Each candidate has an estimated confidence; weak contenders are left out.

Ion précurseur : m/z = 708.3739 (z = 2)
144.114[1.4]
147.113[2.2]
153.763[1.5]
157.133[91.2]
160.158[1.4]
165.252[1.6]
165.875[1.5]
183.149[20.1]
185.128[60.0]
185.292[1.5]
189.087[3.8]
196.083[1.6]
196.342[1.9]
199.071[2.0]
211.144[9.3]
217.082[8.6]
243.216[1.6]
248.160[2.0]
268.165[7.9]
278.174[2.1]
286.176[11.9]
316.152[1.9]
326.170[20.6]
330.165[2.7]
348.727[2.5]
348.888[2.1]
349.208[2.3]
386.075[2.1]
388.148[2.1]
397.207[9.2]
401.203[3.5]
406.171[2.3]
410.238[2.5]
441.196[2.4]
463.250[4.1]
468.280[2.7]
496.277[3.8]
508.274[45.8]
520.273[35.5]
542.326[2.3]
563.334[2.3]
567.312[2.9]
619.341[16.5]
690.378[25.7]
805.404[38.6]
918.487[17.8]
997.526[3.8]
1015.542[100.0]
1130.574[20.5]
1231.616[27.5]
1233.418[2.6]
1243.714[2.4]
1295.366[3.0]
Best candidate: AITDPLDAVGNTTK
Est. probability: 99%
Monoisotopic mass: 1414.7304 Da
Error: +2.0 ppm
Explained intensity: 92%
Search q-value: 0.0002
Protein: K(+)-insensitive pyrophosphate-energized proton pump (hppA, A0A2K8U2T9)
Residues: 447-460
Taxon: Candidatus Thiodictyon
Neutral mass: 1414.733 Da
Stretches of unproven order: A1-I2
Marked peaks: 147.113 is y1+, 157.133 is a2+, 183.149 is internal PL-CO, 185.128 is b2+, 189.087 is internal TD-CO, 199.071 is internal TD-H2O, 211.144 is internal PL, 217.082 is internal TD, 248.160 is y2+, 268.165 is b3-H2O+, 286.176 is b3+, 326.170 is internal DPL, 330.165 is internal ITD, 349.208 is y3+, 397.207 is internal PLDA, 401.203 is b4+, 441.196 is internal DPLD, 463.250 is y4+, 496.277 is internal PLDAV, 508.274 is y10++, 520.273 is y5+, 619.341 is y6+, 690.378 is y7+, 805.404 is y8+, 918.487 is y9+, 997.526 is y10-H2O+, 1015.542 is y10+, 1130.574 is y11+, 1231.616 is y12+

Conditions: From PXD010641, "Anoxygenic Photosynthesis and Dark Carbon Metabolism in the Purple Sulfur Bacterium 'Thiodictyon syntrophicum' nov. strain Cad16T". organism=Candidatus Thiodictyon syntrophicum str. Cad16. Purple sulfur bacterium str. Cad16T cultures were incubated in dialysis bags in the Lake Cadagno chemocline for three months. Samples were taken during day (light) and night (dark) to compare the proteome by label-free quantitative proteomics. The sample: strain: Cad16T; genome: GCA_002813775.1; material: cells from in situ dialysis bag culture; medium: autotrophic Pfennig's medium II; setting: Lake Cadagno chemocline, in situ. The sample was digested using trypsin. The mass spectrometer used was Q Exactive, with HCD as the fragmentation method.